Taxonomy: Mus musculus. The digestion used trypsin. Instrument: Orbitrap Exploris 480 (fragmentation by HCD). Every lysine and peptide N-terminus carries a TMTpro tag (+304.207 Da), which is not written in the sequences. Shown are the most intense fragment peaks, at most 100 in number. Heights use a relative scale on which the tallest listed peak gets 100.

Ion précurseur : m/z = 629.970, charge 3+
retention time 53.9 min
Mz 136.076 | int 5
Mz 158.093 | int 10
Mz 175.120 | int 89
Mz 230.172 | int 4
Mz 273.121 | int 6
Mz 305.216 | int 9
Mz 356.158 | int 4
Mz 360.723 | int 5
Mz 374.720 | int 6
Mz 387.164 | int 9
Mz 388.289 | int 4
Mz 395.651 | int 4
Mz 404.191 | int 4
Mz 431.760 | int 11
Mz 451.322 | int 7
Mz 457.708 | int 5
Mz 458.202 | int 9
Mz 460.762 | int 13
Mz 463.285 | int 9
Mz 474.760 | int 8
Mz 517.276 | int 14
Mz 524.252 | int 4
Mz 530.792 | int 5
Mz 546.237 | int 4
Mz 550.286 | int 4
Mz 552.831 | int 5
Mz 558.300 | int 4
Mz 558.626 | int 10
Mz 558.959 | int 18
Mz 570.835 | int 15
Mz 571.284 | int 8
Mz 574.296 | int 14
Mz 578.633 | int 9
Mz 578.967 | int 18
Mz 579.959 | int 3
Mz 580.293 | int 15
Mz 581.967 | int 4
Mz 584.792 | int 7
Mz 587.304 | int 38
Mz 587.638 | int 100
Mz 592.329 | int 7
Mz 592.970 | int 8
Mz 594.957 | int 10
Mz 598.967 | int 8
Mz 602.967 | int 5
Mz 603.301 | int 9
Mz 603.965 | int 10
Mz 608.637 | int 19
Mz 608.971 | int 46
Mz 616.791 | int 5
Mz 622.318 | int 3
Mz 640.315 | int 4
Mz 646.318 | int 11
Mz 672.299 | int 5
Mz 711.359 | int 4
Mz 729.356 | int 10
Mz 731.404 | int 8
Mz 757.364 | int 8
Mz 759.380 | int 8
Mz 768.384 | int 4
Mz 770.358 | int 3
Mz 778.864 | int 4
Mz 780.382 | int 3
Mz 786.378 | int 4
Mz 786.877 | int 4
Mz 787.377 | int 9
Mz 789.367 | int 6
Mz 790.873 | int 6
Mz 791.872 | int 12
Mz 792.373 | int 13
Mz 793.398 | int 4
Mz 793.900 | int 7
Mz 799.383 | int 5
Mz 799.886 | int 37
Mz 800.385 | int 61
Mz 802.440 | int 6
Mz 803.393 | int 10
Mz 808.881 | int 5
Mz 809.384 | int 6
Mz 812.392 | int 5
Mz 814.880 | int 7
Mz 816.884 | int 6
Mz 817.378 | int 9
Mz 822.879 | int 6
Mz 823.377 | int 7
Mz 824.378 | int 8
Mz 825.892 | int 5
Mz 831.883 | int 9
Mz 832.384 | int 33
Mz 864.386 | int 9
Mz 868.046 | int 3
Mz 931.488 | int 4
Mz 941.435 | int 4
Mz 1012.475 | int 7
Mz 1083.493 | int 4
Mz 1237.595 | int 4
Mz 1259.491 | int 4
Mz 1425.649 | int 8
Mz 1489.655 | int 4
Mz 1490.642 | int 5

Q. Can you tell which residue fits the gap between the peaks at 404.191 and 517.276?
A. The spacing comes out at 113.085. That corresponds to leucine or isoleucine (L/I), residue mass 113.084.

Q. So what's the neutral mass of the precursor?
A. M = (m/z − 1.00728) × 3 = 1886.888 Da.

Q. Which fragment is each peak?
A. 175.120 is y1 +R; 404.191 is y3 +ND; 517.276 is y4 +L; 646.318 is y5 +E; 463.285 is b2 +AS; 592.329 is b3 +E; 374.720 is b4^2+ +R; 474.760 is b6^2+ +AE; 799.886 is b11^2+; 158.093 is y1-17; 273.121 is y2-17; 387.164 is y3-17; 729.356 is y6-64; 731.404 is b4-17; 802.440 is b5-17; 931.488 is b6-17; 790.873 is b11-18^2+; 608.637 is p-64^3+; 305.216 is cleaved tag; 800.385 is b11^2+ iso1

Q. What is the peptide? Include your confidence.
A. ASERAEM[+15.9949]M[+15.9949]ELNDR
ID confidence: near certain, 99%
Other contenders: none

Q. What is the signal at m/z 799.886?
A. The annotation at m/z 799.886 is b11^2+, which stands for the first 11 residues (ASERAEMMELN), charge 2+.